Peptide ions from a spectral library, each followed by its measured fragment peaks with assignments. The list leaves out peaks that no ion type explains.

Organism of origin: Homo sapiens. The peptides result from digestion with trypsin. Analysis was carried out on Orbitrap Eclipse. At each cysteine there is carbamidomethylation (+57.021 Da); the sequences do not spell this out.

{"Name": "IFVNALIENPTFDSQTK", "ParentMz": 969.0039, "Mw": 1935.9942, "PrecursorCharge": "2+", "data": [[233.1647, 476, "a2"], [261.1599, 481, "b2"], [461.2074, 245, "internal PTFD"], [463.2533, 235, "y4"], [545.3016, 373, "b5"], [658.3964, 232, "b6"], [923.4478, 739, "y8"], [1037.4878, 404, "y9"], [1149.5101, 270, "y10-NH3"], [1166.5353, 999, "y10"], [1279.6260, 998, "y11"], [1392.7017, 671, "y12"], [1577.7875, 269, "y14"]]}
Estimated confidence: secure

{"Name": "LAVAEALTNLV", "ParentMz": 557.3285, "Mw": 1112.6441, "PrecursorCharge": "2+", "data": [[86.0960, 999, "immonium L/I"], [118.0860, 248, "y1"], [157.1333, 207, "a2"], [171.1129, 152, "internal AV"], [185.1282, 679, "b2"], [200.1393, 117, "internal NL-CO"], [216.0978, 331, "internal TN"], [228.1340, 189, "internal NL"], [231.1707, 320, "y2"], [272.1229, 186, "internal AEA"], [284.1965, 327, "b3"], [314.1728, 107, "internal EAL"], [329.1827, 231, "internal LTN"], [355.2326, 110, "b4"], [371.1931, 186, "internal AVAE"], [385.2058, 149, "internal AEAL"], [484.2803, 209, "b5"], [555.3146, 686, "b6"], [640.4058, 150, "a7"], [668.3981, 340, "b7"], [751.4332, 413, "b8-H2O"], [769.4498, 168, "b8"], [812.4495, 161, "y8-H2O"], [866.4711, 168, "b9-NH3"], [883.4859, 225, "b9"], [996.5735, 183, "b10"]]}
Estimated confidence: secure

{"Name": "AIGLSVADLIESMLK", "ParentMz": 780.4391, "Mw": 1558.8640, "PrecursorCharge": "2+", "data": [[143.1177, 153, "internal IG-CO"], [157.1330, 744, "a2"], [159.1118, 122, "internal SV-CO"], [171.1127, 119, "internal IG"], [185.1277, 367, "b2"], [187.1060, 76, "internal SV"], [240.1344, 155, "internal GLS-H2O"], [242.1494, 832, "b3"], [258.1449, 116, "internal GLS"], [260.1952, 88, "y2"], [327.2381, 216, "a4"], [355.2351, 91, "b4"], [478.2683, 321, "y4"], [607.3140, 274, "y5"], [720.3943, 288, "y6"], [833.4830, 259, "y7"], [948.5156, 304, "y8"], [1001.5374, 118, "y9-H2O"], [1019.5465, 999, "y9"], [1118.6136, 435, "y10"], [1205.6455, 978, "y11"], [1375.7542, 509, "y13"]]}
Estimated confidence: secure

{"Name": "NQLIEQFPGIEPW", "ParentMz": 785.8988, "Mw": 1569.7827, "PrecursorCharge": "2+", "data": [[120.0804, 85, "immonium F"], [159.0914, 77, "immonium W"], [205.0966, 226, "y1"], [243.1083, 239, "b2"], [302.1501, 999, "y2"], [356.1948, 187, "b3"], [397.2079, 223, "internal PGIE"], [469.2760, 91, "b4"], [598.3173, 95, "b5"], [698.3519, 149, "y6"], [873.4471, 113, "b7"]]}
Estimated confidence: secure